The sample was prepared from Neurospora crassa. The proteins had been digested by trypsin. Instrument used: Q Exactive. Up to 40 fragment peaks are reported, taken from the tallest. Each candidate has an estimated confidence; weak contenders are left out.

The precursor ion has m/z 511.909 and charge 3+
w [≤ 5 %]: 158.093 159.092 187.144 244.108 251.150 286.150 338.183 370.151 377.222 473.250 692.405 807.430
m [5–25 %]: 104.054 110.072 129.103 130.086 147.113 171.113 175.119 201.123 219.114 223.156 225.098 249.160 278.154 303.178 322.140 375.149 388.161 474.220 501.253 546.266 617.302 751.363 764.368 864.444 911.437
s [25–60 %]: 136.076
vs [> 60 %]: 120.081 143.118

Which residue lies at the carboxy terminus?
It is arginine (R).

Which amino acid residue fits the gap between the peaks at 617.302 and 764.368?
Spacing 147.066 -> phenylalanine (F), residue mass 147.068.

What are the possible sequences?
GLSAYMFFANEQR
Probability correct: 99%

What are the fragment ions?
a2	143.118
immonium F	120.081
immonium Y	136.076
y5	617.302
b2	171.113
y4	546.266
y6	764.368
y1	175.119
y2	303.178
immonium M	104.054
y7	911.437
internal LS	201.123
internal SAY	322.140
internal FA	219.114
y2-NH3	286.150
y1-NH3	158.093

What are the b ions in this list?
b2.